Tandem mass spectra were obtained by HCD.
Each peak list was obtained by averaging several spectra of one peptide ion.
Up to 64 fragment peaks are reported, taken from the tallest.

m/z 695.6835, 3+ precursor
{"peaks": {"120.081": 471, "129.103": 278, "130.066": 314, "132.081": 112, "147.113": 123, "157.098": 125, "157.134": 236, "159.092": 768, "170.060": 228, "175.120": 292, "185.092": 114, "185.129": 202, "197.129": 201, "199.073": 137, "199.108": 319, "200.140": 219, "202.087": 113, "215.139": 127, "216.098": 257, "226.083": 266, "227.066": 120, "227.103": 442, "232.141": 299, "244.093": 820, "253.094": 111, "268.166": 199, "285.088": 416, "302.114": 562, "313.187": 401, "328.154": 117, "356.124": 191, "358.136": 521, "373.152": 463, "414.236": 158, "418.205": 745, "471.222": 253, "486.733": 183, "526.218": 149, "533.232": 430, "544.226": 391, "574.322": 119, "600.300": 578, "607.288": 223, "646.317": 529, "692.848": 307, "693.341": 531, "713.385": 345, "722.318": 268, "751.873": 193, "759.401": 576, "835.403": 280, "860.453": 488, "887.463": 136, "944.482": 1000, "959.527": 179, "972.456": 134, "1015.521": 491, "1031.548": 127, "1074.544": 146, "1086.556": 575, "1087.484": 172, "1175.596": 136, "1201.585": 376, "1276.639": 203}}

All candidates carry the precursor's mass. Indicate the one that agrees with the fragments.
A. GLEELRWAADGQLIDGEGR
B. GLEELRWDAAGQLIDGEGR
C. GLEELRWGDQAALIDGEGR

Final answer: B, GLEELRWDAAGQLIDGEGR. Looking at matched b and y ions, we get 9 for A, 11 for B and 7 for C.

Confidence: 0.99
Fragment annotation: 175.120 y1 | 232.141 y2 | 418.205 y4 | 533.232 y5 | 646.317 y6 | 759.401 y7 | 887.463 y8 | 944.482 y9 | 1015.521 y10 | 1086.556 y11 | 1201.585 y12 | 226.083 internal-GEG-18 | 244.093 internal-GEG | 373.152 internal-WDA | 159.092 immonium W